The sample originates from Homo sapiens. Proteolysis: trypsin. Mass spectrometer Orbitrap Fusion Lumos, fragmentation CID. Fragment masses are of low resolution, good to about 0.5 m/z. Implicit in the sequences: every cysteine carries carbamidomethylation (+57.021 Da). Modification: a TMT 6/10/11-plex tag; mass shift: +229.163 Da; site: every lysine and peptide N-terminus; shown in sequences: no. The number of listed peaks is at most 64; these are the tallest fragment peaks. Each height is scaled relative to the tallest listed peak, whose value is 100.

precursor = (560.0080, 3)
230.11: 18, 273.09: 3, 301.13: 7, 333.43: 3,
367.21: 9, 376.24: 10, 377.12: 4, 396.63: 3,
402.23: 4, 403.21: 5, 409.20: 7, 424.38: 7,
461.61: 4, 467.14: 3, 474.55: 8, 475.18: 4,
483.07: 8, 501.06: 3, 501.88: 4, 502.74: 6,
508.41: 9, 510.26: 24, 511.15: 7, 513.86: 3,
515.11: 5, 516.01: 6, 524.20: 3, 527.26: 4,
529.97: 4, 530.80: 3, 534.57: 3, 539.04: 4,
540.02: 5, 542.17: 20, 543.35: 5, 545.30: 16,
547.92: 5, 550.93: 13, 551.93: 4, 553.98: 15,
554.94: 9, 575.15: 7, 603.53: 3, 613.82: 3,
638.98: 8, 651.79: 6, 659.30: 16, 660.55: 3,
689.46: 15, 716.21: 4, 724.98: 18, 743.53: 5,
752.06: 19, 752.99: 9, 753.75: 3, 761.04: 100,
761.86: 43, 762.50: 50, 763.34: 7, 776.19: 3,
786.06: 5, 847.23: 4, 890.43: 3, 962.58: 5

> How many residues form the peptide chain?
A total of 9 residues.

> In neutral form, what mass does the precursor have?
First m/z − 1.00728, then × 3: 1677.002 Da.

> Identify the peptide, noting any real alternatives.
1. ATQEATNKK - 99%

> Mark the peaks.
510.26: y5^2+
659.30: b4
553.98: p-H2O^3+
689.46: y8^2+
376.24: y1
367.21: y2^2+
638.98: y7^2+
301.13: b1
402.23: b2
377.12: y1 isotope

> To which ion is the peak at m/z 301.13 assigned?
Ion b1 is the peak at m/z 301.13: the first residue (A), charge 1+.

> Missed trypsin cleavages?
1 (after K8).

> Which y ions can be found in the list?
y1, y2, y5, y7 and y8.

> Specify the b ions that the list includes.
b1, b2 and b4.